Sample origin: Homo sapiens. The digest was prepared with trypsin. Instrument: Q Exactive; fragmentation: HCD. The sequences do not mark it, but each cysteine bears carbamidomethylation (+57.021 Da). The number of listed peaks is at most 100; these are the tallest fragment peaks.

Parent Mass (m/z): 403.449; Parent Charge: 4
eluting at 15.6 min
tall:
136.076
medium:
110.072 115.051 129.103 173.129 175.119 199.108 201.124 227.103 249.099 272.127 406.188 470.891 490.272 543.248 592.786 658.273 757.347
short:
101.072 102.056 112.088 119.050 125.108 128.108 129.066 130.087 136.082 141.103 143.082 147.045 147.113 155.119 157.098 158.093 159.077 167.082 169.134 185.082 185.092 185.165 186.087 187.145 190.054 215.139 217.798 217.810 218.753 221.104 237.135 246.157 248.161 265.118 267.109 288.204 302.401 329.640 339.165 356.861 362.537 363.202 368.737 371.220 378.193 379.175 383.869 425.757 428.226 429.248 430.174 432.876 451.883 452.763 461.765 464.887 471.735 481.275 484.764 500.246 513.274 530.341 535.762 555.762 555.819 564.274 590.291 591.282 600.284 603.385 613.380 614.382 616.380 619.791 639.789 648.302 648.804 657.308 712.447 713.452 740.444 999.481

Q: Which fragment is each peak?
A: y1 (175.12), y2 (246.16), y3 (406.19), y4 (543.25), y4 2+ (272.13), y5 (658.27), y5 2+ (329.64), y6 (757.35), y6 2+ (379.18), y7 (999.48), y7 2+ (500.25), y8 2+ (564.27), y9 2+ (592.79), y10 2+ (657.31), y11 3+ (470.89), b2 (201.12), y1-NH3 (158.09), y8-NH3 2+ (555.76), y10-H2O 2+ (648.30), a2 (173.13), internal GQK(gg) (428.23), imm. Q (101.07), imm. E (102.06), imm. H (110.07), imm. R-NH3 (112.09), y10-H2O 2+ iso1 (648.80)

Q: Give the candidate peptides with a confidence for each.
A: LSPEGQK(gg)VDHCAR - 0.99

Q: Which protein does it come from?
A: Tripartite motif-containing protein 5 (TRIM5, Q9C035), residues 85 to 97.